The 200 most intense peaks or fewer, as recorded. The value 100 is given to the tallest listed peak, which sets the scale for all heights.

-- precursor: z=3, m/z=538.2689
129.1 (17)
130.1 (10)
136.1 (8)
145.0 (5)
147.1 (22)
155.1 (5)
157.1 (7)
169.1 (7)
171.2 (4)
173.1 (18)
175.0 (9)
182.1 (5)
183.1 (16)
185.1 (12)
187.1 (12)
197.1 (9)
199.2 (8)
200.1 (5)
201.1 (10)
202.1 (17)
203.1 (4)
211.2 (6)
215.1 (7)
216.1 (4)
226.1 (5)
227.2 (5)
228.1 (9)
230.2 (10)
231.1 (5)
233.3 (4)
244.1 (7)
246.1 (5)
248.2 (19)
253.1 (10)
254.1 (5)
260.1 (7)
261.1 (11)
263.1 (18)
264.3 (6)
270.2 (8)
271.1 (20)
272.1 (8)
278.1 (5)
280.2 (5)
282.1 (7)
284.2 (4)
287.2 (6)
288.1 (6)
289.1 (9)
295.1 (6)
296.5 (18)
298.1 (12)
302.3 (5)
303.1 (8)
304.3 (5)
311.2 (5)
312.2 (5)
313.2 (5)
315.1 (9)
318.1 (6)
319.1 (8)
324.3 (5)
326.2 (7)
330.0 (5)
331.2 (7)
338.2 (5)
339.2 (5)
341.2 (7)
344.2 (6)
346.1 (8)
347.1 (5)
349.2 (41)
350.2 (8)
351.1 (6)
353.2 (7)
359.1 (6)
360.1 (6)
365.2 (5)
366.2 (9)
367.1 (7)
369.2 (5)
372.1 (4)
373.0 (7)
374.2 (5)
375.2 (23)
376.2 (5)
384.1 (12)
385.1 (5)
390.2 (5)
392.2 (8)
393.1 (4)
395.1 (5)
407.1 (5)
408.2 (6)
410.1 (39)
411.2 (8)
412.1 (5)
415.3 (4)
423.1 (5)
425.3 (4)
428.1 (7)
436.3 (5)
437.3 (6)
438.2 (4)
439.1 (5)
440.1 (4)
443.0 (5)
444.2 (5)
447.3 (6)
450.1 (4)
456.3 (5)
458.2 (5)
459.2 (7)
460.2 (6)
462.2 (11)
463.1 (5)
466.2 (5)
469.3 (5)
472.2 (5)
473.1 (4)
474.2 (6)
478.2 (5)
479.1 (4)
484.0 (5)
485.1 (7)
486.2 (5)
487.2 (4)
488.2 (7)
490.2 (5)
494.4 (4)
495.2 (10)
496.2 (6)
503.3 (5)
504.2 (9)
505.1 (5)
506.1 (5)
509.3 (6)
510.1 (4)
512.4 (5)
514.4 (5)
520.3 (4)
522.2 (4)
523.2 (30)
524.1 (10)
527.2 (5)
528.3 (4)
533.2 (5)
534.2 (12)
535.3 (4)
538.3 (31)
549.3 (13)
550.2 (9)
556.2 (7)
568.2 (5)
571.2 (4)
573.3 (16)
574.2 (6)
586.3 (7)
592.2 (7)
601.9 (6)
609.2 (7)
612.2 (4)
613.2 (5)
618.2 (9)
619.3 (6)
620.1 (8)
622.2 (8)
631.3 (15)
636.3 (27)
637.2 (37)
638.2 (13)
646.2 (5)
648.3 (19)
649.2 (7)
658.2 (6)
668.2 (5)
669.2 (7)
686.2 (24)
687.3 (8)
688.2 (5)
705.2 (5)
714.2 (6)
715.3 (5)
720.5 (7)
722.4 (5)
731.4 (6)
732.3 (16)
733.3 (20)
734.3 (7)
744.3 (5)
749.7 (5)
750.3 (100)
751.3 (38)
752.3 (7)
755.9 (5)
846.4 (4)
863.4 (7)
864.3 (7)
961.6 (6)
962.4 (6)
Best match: DM[+15.9949]M[+15.9949]LNIINSSITTK (confidence 0.99)
Mods: oxidation on M2 and oxidation on M3
Chemical formula: C66H117N17O25S2
Calculated mass: 1611.7848 Da
Share of listed intensity explained: 27%
Cleavages seen: 10 of 13
Source protein: T-complex protein 1 subunit gamma (Cct3, Q6P502)
Observed mass: 1611.785 Da
Order taken from the database: D1-M2, I6-N8
Interpreted peaks:
y1 +K	147.1
y2 +T	248.2
y3 +T	349.2
y4 +I	462.2
y5 +S	549.3
y6 +S	636.3
b2 +DM[+15.9949]	263.1
b3 +M[+15.9949]	410.1
b4 +L	523.2
b5 +N	637.2
y1-H2O	129.1
y2-H2O	230.2
b6-H2O	732.3
b6-NH3	733.3
a4	495.2
b6 or y7	750.3
y3 isotope	350.2
b3 isotope	411.2
y4 isotope	463.1
b4 isotope	524.1
b5 isotope	638.2
b6-NH3 isotope	734.3

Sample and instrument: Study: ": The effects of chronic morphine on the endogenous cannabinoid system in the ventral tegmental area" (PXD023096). Sample: Rattus norvegicus. Recorded for this sample: strain: Sprague Dawley; material: ventral tegmental area tissue; extract: RIPA lysate, SDS-PAGE in-gel trypsin digest. Measurements were performed with Orbitrap Fusion Lumos as the instrument. Expect fragment mass errors of up to 0.5 m/z.